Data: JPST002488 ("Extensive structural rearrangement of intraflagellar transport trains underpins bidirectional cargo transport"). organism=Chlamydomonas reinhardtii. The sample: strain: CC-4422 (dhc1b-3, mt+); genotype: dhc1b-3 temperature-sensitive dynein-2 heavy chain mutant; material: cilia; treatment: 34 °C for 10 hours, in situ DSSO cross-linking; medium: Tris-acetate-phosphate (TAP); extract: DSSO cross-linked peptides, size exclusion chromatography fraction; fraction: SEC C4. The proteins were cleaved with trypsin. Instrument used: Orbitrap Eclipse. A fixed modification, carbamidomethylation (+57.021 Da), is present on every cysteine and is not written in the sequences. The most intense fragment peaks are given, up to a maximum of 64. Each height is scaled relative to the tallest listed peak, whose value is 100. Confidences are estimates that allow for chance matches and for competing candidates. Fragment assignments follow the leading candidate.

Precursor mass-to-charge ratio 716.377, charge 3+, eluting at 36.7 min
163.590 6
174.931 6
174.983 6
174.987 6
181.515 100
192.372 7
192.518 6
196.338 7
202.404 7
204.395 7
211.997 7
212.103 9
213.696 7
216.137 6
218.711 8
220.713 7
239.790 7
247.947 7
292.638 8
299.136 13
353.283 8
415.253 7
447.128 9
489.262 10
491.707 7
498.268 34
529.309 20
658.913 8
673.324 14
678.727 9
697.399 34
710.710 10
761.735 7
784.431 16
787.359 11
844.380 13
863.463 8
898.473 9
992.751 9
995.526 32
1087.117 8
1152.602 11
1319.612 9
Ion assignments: 498.268 = y10++; 697.399 = y7; 995.526 = y10; 529.309 = y5; 784.431 = y8; 299.136 = internal PNS; 1152.602 = b14; 489.262 = y10-H2O++; 898.473 = y9; 863.463 = b10-NH3
Peptide: GPLVIQASGGGGSAPNSPAPGTVR
Assignment confidence: 0.60
Other contenders: anything else (prob. 0.40)
Neutral mass: 2146.109 Da